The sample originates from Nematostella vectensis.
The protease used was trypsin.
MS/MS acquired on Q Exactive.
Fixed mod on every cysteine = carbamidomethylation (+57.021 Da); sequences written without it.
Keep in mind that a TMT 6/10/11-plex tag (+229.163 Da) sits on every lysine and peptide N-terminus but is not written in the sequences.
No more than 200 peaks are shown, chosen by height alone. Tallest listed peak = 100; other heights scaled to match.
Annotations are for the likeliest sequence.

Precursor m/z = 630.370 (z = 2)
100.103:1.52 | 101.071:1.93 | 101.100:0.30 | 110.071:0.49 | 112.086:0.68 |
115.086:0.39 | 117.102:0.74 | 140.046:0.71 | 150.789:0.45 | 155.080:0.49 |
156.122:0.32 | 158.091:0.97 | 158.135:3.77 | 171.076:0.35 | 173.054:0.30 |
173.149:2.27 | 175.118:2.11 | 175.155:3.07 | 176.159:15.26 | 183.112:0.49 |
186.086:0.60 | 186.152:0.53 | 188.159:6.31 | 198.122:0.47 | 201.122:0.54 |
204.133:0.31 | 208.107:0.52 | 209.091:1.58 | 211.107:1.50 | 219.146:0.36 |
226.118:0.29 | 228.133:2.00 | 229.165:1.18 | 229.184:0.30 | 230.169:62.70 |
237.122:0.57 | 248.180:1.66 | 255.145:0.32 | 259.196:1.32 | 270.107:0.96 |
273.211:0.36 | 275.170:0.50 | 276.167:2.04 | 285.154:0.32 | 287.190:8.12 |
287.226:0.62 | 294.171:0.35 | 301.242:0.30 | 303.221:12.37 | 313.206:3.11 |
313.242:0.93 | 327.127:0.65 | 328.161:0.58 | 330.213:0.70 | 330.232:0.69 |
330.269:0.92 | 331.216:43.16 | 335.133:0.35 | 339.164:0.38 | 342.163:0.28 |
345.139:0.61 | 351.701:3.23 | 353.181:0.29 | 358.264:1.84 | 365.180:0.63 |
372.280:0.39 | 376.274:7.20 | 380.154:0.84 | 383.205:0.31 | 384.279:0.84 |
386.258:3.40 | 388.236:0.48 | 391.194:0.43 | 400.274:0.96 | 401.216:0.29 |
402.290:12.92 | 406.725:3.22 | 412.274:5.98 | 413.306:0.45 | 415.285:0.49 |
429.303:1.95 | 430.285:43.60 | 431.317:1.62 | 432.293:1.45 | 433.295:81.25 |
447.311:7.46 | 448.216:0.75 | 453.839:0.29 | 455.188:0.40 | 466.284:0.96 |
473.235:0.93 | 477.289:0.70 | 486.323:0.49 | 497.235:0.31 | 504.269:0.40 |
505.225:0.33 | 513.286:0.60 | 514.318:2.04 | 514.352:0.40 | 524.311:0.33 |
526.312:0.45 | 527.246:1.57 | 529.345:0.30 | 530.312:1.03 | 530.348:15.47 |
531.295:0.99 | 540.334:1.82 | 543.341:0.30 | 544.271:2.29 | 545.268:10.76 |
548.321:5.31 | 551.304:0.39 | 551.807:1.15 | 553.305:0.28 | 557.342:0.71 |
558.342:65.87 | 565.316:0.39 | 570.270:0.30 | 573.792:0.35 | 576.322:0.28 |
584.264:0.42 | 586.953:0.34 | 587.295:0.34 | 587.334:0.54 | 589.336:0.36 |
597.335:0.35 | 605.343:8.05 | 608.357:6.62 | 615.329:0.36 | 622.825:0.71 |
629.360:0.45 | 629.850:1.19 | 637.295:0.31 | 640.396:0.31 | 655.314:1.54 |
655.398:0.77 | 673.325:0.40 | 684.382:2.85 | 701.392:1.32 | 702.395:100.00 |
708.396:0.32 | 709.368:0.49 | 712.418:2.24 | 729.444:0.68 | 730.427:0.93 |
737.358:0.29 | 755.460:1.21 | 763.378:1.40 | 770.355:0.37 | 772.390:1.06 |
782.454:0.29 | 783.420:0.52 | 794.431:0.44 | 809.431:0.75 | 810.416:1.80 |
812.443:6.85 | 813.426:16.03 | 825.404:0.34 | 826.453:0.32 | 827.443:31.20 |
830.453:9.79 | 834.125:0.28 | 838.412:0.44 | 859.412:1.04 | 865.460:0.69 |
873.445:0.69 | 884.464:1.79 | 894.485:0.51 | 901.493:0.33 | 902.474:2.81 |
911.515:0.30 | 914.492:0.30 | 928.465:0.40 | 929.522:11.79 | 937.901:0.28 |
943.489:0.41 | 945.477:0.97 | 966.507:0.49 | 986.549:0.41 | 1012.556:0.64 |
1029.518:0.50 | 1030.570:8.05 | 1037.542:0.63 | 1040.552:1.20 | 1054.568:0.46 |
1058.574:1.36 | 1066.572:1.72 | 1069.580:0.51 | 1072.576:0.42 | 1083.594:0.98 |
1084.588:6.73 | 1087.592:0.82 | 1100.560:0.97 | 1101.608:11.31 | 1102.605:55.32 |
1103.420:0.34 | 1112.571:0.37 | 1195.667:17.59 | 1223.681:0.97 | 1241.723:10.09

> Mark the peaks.
y1 +K at 376.27, y2 +G at 433.30, y3 +D at 548.32, y4 +G at 605.34, y5 +P at 702.40, y5 2+ at 351.70, y6 +Q at 830.45, y7 +V at 929.52, b1 +T at 331.22, b2 +V at 430.29, b3 +Q at 558.34, b4 +P at 655.40, b5 +G at 712.42, b6 +D at 827.44, b7 +G at 884.46, y1-H2O at 358.26, y2-H2O at 415.29, y3-H2O at 530.31, y3-NH3 at 531.30, y4-H2O at 587.33, y4-H2O 2+ at 294.17, y5-H2O at 684.38, y6-H2O at 812.44, y6-NH3 at 813.43, y6-H2O 2+ at 406.73, y7-H2O at 911.52, b2-H2O at 412.27, b3-H2O at 540.33, b6-H2O at 809.43, b6-NH3 at 810.42, a1 at 303.22, a2 at 402.29, a3 at 530.35, internal PG at 155.08, internal GD at 173.05, internal QP-CO at 198.12, internal QP at 226.12, internal VQ at 228.13, internal PGD at 270.11, internal PGDG at 327.13, immonium Q at 101.07, intact tag at 230.17

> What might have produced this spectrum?
TVQPGDGK
Estimated confidence: 0.99

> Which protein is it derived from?
peptidylprolyl isomerase (NEMVEDRAFT_v1g137650, A7SY88), residues 7 to 14 (other genes whose proteins hold it: 1).